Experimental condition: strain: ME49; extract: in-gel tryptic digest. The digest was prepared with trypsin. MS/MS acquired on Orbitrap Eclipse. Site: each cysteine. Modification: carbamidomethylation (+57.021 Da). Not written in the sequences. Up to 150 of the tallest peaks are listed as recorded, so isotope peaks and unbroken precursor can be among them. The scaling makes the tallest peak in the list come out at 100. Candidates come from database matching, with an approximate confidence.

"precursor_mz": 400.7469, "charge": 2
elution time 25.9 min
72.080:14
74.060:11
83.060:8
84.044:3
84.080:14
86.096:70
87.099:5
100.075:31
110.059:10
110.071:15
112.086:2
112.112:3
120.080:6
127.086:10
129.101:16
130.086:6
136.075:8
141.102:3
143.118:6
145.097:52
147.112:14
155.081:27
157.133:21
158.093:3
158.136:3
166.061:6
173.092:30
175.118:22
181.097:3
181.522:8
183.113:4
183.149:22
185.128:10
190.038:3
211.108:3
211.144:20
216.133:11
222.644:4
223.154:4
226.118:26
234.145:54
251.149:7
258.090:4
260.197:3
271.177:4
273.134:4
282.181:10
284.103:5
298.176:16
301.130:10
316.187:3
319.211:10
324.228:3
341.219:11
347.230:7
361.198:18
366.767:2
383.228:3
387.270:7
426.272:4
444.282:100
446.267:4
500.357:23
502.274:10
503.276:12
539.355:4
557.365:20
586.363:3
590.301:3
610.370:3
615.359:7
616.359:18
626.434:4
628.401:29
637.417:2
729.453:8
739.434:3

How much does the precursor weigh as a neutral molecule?
Take the m/z, subtract 1.00728, multiply what remains by 2, and you get 799.479 Da.

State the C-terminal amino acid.
Residue: lysine (K).

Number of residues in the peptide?
It has 8 residues.

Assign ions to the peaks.
  74.060 imm(T)
  84.080 imm(K-NH3)
  86.096 imm(L/I)
  87.099 imm(L/I) iso1
  129.101 y1-H2O
  130.086 y1-NH3
  145.097 a2
  147.112 y1
  155.081 b2-H2O
  157.133 int AL-CO
  158.136 int AL-CO iso1
  173.092 b2
  183.149 int LP-CO
  185.128 int AL
  211.144 int LP
  216.133 a3
  222.644 y4++
  226.118 b3-H2O
  234.145 y2
  282.181 int ALP
  298.176 int PIS
  324.228 int LPI
  347.230 y3
  383.228 int TALP
  426.272 y4-H2O
  444.282 y4
  539.355 y5-H2O
  557.365 y5
  628.401 y6
  729.453 y7

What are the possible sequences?
ATALPISK, confident, 99%

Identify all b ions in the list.
b2.

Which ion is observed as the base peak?
Ion: y4. m/z: 444.282. Corresponds to the last 4 residues (PISK), charge 1+.

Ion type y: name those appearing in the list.
y1, y2, y3, y4, y5, y6 and y7.